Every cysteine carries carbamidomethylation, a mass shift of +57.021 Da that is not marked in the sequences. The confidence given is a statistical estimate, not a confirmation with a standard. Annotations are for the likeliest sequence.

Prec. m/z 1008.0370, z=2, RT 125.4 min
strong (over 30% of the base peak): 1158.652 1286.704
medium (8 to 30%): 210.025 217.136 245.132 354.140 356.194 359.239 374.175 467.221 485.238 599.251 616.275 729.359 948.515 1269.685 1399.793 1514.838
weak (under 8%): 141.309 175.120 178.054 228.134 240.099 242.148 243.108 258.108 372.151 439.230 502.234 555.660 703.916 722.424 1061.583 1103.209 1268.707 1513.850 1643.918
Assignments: 175.120 -> y1, 217.136 -> a2, 228.134 -> NI internal, 240.099 -> EQ-H2O internal, 242.148 -> IQ internal, 243.108 -> QN internal, 245.132 -> b2, 258.108 -> EQ internal, 354.140 -> EQN-H2O internal, 356.194 -> QNI internal, 359.239 -> y3, 372.151 -> EQN internal, 374.175 -> b3, 485.238 -> IEQN internal, 502.234 -> b4, 599.251 -> b5-NH3, 616.275 -> b5, 722.424 -> y6, 729.359 -> b6, 948.515 -> y8, 1158.652 -> y10, 1268.707 -> y11-H2O, 1269.685 -> y11-NH3, 1286.704 -> y11, 1399.793 -> y12, 1513.850 -> y13
Peptide: MIEQNIQPLPETYVALR (high, 99%)
Modified residues: none
Formula: C90H147N23O27S
Precursor mass error: +1.8 ppm
Bonds covered: 10 of 16
Precursor neutral mass: 2014.059 Da
Order not fixed by the main ion series: M1-I2, P8-L9, P10-E11, T12-V14, A15-L16

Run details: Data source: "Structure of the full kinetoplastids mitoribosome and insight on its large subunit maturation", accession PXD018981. Species listed for the study: Leishmania tarentolae and Trypanosoma cruzi cruzi. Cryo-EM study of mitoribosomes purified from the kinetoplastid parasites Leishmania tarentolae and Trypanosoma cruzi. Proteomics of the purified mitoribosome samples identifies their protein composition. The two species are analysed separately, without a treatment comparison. Proteolysis was carried out with trypsin. Which instrument and fragmentation? Q Exactive and HCD.